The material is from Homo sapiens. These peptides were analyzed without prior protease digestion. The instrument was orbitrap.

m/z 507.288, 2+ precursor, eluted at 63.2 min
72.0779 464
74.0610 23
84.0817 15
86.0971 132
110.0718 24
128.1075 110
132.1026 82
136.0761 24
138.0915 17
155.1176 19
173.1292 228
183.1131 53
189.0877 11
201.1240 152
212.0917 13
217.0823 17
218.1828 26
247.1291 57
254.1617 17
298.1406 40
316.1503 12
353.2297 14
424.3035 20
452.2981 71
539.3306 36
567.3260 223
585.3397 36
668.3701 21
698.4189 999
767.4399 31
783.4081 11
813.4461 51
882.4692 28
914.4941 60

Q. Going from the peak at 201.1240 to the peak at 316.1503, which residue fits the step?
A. The residue mass of aspartate (D) is 115.0269, which matches the gap of 115.0263.

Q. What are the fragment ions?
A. {"132.1026": "y1", "247.1291": "y2", "698.4189": "y6", "813.4461": "y7", "914.4941": "y8", "201.1240": "b2", "316.1503": "b3", "668.3701": "b6", "767.4399": "b7", "882.4692": "b8", "183.1131": "b2-H2O", "298.1406": "b3-H2O", "173.1292": "a2", "189.0877": "TD-CO internal", "217.0823": "TD internal", "254.1617": "PR internal", "353.2297": "PRV internal", "452.2981": "PRVV internal", "567.3260": "PRVVD internal", "74.0610": "imm. T", "86.0971": "imm. L/I"}

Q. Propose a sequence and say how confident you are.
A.
* VTDPRVVDL (prob. 0.99)

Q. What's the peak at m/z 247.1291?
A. The signal at m/z 247.1291 corresponds to y2, namely the last 2 residues (DL), charge 1+.

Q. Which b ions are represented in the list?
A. b2, b3, b6, b7 and b8.

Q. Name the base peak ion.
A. Peak m/z 698.4189 -> y6: the last 6 residues (PRVVDL), charge 1+.